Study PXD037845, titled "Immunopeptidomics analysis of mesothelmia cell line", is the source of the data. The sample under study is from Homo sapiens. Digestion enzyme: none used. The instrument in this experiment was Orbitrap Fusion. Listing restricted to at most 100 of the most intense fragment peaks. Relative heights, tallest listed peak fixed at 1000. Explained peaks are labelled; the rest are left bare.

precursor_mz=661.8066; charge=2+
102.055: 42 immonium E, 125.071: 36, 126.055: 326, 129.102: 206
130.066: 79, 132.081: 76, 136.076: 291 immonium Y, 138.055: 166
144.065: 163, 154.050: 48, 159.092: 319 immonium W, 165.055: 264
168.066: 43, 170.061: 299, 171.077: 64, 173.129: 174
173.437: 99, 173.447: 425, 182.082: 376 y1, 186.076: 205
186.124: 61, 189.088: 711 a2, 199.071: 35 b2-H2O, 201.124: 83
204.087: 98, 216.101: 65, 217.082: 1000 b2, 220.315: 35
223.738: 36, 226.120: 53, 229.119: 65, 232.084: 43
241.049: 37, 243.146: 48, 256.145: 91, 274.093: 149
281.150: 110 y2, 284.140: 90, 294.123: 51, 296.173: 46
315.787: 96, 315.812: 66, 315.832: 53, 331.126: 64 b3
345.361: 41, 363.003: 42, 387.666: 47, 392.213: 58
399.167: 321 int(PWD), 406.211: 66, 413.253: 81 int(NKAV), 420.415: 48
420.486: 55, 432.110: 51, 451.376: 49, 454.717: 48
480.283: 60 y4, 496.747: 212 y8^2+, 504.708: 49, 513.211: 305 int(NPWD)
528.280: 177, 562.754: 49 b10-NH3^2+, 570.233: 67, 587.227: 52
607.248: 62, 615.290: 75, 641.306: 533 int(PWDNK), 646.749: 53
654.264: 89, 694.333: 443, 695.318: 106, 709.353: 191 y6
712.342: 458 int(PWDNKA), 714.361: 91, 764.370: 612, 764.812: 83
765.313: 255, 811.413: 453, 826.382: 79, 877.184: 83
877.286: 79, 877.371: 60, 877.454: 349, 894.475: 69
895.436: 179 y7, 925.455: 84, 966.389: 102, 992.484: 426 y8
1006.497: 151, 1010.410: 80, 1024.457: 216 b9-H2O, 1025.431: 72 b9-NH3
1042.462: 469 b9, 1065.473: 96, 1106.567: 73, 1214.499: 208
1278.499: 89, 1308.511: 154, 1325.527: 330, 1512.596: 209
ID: SENPWDNKAVY (high)
Modifications: none
Monoisotopic mass: 1321.5939 Da
Precursor error: +3.6 ppm
Intensity explained: 41%
Bonds covered: 7 of 10
Organism: Homo sapiens